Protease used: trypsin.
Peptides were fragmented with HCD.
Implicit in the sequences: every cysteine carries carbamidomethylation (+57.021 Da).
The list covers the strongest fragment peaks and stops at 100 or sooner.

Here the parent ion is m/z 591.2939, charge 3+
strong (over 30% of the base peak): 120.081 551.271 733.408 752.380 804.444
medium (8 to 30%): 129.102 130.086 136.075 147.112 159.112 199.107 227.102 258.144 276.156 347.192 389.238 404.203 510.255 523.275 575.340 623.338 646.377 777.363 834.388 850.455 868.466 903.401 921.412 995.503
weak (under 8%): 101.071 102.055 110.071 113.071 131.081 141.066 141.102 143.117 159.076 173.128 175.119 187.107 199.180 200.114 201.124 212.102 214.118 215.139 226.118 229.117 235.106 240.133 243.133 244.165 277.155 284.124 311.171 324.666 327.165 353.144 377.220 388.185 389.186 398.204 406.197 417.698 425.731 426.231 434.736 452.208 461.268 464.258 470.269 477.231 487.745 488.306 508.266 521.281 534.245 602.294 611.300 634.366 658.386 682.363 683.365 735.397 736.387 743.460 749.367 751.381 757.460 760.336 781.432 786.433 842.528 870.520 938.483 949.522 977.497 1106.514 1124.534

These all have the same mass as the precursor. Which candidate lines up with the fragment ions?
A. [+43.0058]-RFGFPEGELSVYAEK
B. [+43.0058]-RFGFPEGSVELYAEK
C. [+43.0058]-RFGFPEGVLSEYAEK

Selected: B, [+43.0058]-RFGFPEGSVELYAEK.

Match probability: 99%
Fragment annotation: b4 (551.271) | y6 (752.380) | imm(F) (120.081) | y5 (623.338) | imm(Y) (136.075) | y9 (995.503) | y4 (510.255) | y1 (147.112) | internal PE (227.102) | a4 (523.275) | b8-H2O (903.401) | y3 (347.192) | b6 (777.363) | y2 (276.156) | b8 (921.412) | b3 (404.203) | internal SV-CO (159.112) | y2-H2O (258.144) | y1-H2O (129.102) | b7 (834.388) | internal PE-CO (199.107) | y1-NH3 (130.086) | b5^2+ (324.666) | y11^2+ (611.300) | internal VE (229.117) | y7^2+ (426.231) | internal SV (187.107) | y11-H2O^2+ (602.294) | internal PEG (284.124) | internal VE-CO (201.124) | y10 (1124.534) | y8 (938.483) | b1 (200.114) | y9-H2O (977.497) | imm(E) (102.055) | internal YA (235.106) | internal LY (277.155) | internal EL (243.133) | b8-H2O^2+ (452.208) | a6 (749.367) | b6^2+ (389.186) | internal ELY (406.197) | internal ELY-H2O (388.185) | b6-NH3 (760.336) | internal EL-CO (215.139) | b4-NH3 (534.245) | b7^2+ (417.698) | internal ELYA (477.231)